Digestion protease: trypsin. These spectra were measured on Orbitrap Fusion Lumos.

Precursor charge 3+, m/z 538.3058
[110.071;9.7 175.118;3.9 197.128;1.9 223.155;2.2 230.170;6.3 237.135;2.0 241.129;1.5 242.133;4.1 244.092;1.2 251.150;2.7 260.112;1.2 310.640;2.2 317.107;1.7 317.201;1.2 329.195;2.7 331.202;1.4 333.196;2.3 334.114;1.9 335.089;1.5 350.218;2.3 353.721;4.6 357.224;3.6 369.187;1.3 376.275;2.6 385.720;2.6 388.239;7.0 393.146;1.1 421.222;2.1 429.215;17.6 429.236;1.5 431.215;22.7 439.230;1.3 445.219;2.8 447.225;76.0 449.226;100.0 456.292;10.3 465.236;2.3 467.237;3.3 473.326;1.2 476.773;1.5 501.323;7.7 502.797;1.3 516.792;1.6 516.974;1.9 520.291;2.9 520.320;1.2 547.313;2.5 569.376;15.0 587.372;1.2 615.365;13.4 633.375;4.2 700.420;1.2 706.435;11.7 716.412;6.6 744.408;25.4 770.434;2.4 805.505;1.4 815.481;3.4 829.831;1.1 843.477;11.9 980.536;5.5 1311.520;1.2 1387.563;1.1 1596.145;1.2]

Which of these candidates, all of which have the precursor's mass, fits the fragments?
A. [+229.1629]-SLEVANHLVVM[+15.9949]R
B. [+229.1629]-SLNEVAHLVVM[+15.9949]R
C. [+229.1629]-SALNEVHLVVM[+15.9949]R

C: [+229.1629]-SALNEVHLVVM[+15.9949]R. Matched fragment ions of the b and y series: 10 for A, 10 for B and 14 for C.

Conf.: 0.99
Fragment matches: [(110.071, "Imm-H"), (175.118, "y1"), (230.170, "tag ion"), (317.201, "b1"), (350.218, "internal VHL"), (353.721, "y6-CH4SO++"), (357.224, "y3-CH4SO"), (385.720, "y6++"), (388.239, "b2"), (421.222, "y3"), (456.292, "y4-CH4SO"), (473.326, "a3"), (501.323, "b3"), (516.974, "parent-CH4SO+++"), (520.291, "y4"), (547.313, "b8++"), (569.376, "y5-CH4SO"), (587.372, "a4"), (615.365, "b4"), (633.375, "y5"), (706.435, "y6-CH4SO"), (716.412, "a5"), (744.408, "b5"), (770.434, "y6"), (805.505, "y7-CH4SO"), (815.481, "a6"), (843.477, "b6"), (980.536, "b7")]